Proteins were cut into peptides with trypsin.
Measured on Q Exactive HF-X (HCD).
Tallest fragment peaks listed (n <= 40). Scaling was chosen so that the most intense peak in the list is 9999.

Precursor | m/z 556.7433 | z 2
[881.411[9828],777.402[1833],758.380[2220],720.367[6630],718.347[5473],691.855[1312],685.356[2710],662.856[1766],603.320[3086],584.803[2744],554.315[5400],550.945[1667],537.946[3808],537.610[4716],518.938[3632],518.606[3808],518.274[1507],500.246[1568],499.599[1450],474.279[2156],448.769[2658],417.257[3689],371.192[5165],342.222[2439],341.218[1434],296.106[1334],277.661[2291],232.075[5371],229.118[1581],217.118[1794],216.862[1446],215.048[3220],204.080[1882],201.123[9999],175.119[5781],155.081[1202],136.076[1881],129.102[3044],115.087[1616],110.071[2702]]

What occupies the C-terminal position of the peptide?
Arginine (R)

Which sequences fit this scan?
AC[+57.0215]YDEGK[+114.0429]R
Confidence in the match: 0.99

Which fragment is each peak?
y1 175.119 | y2 417.257 | y3 474.279 | y4 603.320 | y5 718.347 | y6 881.411 | b2 232.075 | a2 204.080 | immonium Y 136.076

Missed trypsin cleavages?
No, none.